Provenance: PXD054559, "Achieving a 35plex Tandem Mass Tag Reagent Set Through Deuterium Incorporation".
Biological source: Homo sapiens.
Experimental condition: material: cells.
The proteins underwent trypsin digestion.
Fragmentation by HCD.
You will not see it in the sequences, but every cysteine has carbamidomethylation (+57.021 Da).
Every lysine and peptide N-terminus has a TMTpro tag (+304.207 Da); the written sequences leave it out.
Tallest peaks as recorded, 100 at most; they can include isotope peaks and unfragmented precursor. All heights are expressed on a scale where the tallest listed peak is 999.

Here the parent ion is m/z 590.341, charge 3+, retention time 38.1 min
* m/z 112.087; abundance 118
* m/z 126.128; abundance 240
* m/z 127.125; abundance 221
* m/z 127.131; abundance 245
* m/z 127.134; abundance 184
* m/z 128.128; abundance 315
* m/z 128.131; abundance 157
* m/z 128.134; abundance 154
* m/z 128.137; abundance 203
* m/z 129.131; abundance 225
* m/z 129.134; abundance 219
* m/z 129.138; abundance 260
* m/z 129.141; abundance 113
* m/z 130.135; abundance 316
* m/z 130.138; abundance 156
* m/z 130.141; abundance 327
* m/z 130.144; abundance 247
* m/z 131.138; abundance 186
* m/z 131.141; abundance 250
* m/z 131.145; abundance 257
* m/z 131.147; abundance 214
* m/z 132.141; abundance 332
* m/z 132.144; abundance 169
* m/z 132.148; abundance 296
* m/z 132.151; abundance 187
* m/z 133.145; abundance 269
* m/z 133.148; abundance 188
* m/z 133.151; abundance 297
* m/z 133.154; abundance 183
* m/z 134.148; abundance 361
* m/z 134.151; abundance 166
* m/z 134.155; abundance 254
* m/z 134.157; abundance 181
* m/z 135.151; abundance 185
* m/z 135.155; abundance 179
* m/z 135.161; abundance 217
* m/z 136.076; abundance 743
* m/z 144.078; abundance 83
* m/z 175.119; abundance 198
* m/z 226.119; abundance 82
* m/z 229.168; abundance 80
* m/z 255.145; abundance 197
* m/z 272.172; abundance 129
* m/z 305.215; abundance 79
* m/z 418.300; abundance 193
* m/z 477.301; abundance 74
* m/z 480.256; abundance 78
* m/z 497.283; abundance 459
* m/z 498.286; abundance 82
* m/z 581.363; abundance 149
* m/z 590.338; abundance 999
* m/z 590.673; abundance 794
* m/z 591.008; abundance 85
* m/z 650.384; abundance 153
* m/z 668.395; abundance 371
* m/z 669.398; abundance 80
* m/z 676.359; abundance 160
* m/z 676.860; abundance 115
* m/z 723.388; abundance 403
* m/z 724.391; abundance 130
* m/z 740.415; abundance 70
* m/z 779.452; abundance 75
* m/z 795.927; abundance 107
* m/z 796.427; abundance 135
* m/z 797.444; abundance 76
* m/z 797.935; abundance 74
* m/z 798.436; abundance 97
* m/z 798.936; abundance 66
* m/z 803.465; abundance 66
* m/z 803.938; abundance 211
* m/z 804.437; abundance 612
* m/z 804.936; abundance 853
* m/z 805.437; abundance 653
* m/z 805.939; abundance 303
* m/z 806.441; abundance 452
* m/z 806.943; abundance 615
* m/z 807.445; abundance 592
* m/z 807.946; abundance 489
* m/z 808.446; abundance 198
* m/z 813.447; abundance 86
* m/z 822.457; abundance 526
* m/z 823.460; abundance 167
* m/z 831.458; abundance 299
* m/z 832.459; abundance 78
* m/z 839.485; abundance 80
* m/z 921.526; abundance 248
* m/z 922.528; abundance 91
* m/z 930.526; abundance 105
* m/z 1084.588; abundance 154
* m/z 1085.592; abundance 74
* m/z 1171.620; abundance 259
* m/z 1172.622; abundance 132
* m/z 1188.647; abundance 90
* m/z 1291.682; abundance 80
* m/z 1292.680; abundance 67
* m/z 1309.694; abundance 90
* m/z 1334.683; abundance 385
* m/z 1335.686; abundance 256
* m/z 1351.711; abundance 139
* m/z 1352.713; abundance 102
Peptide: IYSYVVSRPQPR
Reliability: 99%
Mods: only the fixed ones
Calculated monoisotopic mass: 1767.9956 Da
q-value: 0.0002
From protein: FAS-associated factor 2 (FAF2, Q96CS3)
Residues: 78-89
Precursor neutral mass: 1768.001 Da
Marked peaks:
mz,ion
112.09,R-NH3 immonium
126.13,reporter ion
127.13,reporter ion
127.13,reporter ion
127.13,reporter ion
128.13,reporter ion
128.13,reporter ion
128.13,reporter ion
128.14,reporter ion
129.13,reporter ion
129.13,reporter ion
129.14,reporter ion
129.14,reporter ion
130.14,reporter ion
130.14,reporter ion
130.14,reporter ion
130.14,reporter ion
131.14,reporter ion
131.14,reporter ion
131.15,reporter ion
131.15,reporter ion
132.14,reporter ion
132.14,reporter ion
132.15,reporter ion
132.15,reporter ion
133.15,reporter ion
133.15,reporter ion
133.15,reporter ion
133.15,reporter ion
134.15,reporter ion
134.15,reporter ion
134.16,reporter ion
134.16,reporter ion
135.15,reporter ion
135.16,reporter ion
135.16,reporter ion
136.08,Y immonium
175.12,y1
226.12,internal PQ
255.15,y2-NH3
272.17,y2
305.22,cleaved tag
418.30,b1
480.26,y4-NH3
497.28,y4
498.29,y4 M+1
581.36,b2
590.34,precursor 3+
590.67,precursor 3+ M+1
591.01,precursor 3+ M+2
650.38,b3-H2O
668.40,b3
669.40,b3 M+1
676.36,y11 2+
676.86,y11 2+ M+1
723.39,y6-NH3
724.39,y6-NH3 M+1
740.42,y6
803.47,a4
813.45,b4-H2O
822.46,y7-NH3
823.46,y7-NH3 M+1
831.46,b4
832.46,b4 M+1
839.49,y7
921.53,y8-NH3
922.53,y8-NH3 M+1
930.53,b5
1084.59,y9-NH3
1085.59,y9-NH3 M+1
1171.62,y10-NH3
1172.62,y10-NH3 M+1
1188.65,y10
1334.68,y11-NH3
1335.69,y11-NH3 M+1
1351.71,y11
1352.71,y11 M+1